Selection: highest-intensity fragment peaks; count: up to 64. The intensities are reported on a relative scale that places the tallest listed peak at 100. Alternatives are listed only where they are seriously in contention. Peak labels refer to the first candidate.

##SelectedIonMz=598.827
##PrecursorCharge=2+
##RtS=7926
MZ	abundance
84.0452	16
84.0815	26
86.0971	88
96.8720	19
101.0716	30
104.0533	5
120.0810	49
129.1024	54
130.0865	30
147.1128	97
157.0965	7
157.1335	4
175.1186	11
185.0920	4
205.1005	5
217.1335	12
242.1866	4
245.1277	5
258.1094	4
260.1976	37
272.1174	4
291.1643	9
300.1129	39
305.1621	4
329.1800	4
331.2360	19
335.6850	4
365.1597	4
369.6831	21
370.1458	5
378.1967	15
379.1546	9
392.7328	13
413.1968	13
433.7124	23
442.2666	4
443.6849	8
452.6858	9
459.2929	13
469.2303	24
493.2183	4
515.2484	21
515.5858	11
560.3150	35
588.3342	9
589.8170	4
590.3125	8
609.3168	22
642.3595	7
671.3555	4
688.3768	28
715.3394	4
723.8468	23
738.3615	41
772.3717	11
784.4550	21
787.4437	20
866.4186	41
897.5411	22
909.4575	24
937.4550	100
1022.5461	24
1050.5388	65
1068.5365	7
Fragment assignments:
* 147.1128 = y1 +K
* 260.1976 = y2 +L
* 331.2360 = y3 +A
* 459.2929 = y4 +Q
* 588.3342 = y5 +E
* 784.4550 = y7 +PV
* 392.7328 = y7++
* 897.5411 = y8 +I
* 300.1129 = b2 +C[Pyro-carbamidomethyl]R
* 413.1968 = b3 +I
* 609.3168 = b5 +PV
* 305.1621 = b5++
* 738.3615 = b6 +E
* 369.6831 = b6++
* 866.4186 = b7 +Q
* 433.7124 = b7++
* 937.4550 = b8 +A
* 469.2303 = b8++
* 1050.5388 = b9 +L
* 129.1024 = y1-H2O
* 130.0865 = y1-NH3
* 242.1866 = y2-H2O
* 442.2666 = y4-NH3
* 493.2183 = b4-NH3
* 272.1174 = a2
* 909.4575 = a8
* 1022.5461 = a9
* 589.8170 = precursor-H2O++
* 590.3125 = precursor-NH3++
* 258.1094 = internal EQ
* 84.0452 = immonium E-H2O
* 84.0815 = immonium K-NH3
* 86.0971 = immonium L/I
* 101.0716 = immonium Q
Candidate peptides:
1) C[Pyro-carbamidomethyl]RIPVEQALK (more likely than not, 75%)
Observed mass: 1195.639 Da

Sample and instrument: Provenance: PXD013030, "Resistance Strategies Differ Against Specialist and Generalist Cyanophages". The sample: organism: Synechococcus; treatment: cyanophage infection. Enzymatic digestion was performed using trypsin. Acquisition: HCD on Q Exactive.